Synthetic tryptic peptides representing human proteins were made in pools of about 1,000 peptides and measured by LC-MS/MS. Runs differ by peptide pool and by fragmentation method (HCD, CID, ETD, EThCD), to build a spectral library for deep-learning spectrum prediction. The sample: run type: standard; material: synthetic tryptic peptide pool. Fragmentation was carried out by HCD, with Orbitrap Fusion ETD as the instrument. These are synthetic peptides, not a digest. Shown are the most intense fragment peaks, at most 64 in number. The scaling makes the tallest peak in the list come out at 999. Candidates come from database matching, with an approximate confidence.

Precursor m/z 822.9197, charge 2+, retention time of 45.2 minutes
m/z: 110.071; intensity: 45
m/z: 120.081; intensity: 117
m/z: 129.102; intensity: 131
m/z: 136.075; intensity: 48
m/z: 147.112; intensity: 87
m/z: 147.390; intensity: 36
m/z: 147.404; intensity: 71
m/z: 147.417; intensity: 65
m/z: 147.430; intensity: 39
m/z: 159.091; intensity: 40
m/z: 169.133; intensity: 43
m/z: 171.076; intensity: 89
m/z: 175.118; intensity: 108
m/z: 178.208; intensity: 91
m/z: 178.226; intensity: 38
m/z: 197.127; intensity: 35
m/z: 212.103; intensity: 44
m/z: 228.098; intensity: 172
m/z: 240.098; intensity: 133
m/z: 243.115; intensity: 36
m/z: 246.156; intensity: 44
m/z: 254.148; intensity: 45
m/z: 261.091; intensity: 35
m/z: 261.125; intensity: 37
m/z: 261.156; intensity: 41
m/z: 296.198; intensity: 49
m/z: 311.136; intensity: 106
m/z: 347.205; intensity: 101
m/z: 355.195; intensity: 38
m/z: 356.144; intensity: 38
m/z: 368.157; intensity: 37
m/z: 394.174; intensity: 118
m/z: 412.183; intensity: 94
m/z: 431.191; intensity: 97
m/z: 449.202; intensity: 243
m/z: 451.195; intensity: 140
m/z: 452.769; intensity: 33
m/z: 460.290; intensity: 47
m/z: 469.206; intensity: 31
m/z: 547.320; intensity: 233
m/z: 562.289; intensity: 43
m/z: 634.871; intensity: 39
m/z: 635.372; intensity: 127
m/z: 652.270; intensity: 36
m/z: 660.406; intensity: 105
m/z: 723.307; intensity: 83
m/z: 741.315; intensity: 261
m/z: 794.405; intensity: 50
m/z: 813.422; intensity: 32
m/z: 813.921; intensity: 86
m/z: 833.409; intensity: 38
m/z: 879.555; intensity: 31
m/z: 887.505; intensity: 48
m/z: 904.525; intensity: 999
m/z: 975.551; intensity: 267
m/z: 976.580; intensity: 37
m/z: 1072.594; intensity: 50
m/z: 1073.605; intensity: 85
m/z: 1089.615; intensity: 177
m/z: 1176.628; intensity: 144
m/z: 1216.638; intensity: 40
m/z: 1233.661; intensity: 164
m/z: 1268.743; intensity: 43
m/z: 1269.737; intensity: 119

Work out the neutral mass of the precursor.
First m/z − 1.00728, then × 2: 1643.825 Da.

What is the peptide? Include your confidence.
(-17.03)-QQATGSNAPFLSLTAR, very strong

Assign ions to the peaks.
y8 = 904.525, y9 = 975.551, b8 = 741.315, y5 = 547.320, y10 = 1089.615, y12 = 1233.661, y11 = 1176.628, b5-H2O = 451.195, b2 = 240.098, b4-H2O = 394.174, immonium F = 120.081, y1 = 175.118, b3 = 311.136, y6 = 660.406, y3 = 347.205, b4 = 412.183, precursor-H2O++ = 813.921, b8-H2O = 723.307, y8-NH3 = 887.505, y4 = 460.290, a2 = 212.103, y2 = 246.156, int. FL = 261.156, y12-NH3 = 1216.638, b7-H2O = 652.270, y8++ = 452.769, b5 = 469.206

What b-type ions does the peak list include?
b2, b3, b4, b5 and b8.

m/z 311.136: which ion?
m/z 311.136 corresponds to b3, i.e. the first 3 residues (QQA), charge 1+.

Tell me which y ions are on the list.
y1, y2, y3, y4, y5, y6, y8, y9, y10, y11 and y12.

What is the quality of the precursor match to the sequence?
Theory gives m/z 822.9206; the error is then -1.1 ppm.